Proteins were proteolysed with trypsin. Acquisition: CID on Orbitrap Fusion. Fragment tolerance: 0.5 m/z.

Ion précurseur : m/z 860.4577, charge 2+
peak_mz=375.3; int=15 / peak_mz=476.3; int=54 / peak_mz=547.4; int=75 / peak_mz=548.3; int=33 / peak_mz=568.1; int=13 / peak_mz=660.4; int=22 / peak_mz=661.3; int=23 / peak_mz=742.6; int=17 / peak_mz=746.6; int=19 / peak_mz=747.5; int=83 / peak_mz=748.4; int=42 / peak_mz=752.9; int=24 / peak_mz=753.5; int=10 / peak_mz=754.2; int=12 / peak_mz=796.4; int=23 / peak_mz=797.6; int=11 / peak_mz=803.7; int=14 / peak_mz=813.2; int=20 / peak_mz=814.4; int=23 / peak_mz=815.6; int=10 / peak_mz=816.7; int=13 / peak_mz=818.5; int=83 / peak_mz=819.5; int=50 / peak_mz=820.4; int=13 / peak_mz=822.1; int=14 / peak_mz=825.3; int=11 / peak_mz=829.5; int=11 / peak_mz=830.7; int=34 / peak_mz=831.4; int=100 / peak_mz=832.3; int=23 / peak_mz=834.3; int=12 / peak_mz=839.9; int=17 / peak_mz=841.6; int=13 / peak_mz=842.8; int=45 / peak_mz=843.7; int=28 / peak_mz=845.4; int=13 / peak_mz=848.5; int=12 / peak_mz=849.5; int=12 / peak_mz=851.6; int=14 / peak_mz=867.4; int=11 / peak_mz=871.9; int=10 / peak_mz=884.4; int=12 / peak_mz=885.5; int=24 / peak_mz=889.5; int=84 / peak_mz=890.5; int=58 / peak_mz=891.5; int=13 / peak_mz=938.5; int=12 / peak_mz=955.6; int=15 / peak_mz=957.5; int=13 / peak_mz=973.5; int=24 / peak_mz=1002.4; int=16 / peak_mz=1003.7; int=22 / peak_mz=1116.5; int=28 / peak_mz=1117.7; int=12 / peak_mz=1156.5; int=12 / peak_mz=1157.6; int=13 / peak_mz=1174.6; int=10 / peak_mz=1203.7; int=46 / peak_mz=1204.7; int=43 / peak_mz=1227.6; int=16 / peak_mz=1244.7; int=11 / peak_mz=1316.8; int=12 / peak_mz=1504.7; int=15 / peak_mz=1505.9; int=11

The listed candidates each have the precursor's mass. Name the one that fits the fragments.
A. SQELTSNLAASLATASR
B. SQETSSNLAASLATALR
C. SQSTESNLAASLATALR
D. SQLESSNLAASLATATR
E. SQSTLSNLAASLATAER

Best fit: E
Matched b and y ion counts: 3 for A, 3 for B, 4 for C, 4 for D and 17 for E.

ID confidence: 0.99
Assignments: {"y3": 375.3, "y4": 476.3, "y5": 547.4, "y5 isotope": 548.3, "y6": 660.4, "y7": 747.5, "y7 isotope": 748.4, "y15++": 752.9, "b8-NH3": 814.4, "y8": 818.5, "y8 isotope": 819.5, "b8": 831.4, "b8 isotope": 832.3, "p-H2O++": 851.6, "b9-H2O": 884.4, "b9-NH3": 885.5, "y9": 889.5, "y9 isotope": 890.5, "b10-H2O": 955.6, "b10": 973.5, "y10": 1002.4, "y11": 1116.5, "y11 isotope": 1117.7, "b12-NH3": 1156.5, "y12": 1203.7, "y12 isotope": 1204.7, "b13-NH3": 1227.6, "b13": 1244.7, "y13": 1316.8, "y15": 1504.7, "y15 isotope": 1505.9}